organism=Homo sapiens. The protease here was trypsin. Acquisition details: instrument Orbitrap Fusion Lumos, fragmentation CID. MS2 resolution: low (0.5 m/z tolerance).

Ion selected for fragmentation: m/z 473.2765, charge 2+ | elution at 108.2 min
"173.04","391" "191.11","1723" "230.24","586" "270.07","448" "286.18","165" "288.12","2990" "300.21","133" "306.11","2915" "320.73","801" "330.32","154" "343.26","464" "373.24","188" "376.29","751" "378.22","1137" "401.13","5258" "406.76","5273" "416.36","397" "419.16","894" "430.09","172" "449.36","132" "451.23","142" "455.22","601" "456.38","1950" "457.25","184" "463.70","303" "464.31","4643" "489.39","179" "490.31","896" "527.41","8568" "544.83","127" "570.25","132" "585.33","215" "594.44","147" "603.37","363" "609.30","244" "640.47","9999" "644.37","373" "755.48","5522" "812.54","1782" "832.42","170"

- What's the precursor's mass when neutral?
  944.538 Da. Working: subtract the proton mass 1.00728 from the m/z, then multiply by 2.

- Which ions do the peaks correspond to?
  191.11 → y2
306.11 → y3
419.16 → y4
490.31 → y5
603.37 → y6
343.26 → b1
456.38 → b2
527.41 → b3
640.47 → b4
755.48 → b5
812.54 → b6
173.04 → y2-H2O
288.12 → y3-H2O
585.33 → y6-H2O
464.31 → precursor-H2O^2+
457.25 → b2 isotope

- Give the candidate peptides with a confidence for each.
  [TMT6plex]-IIALDGD [99%]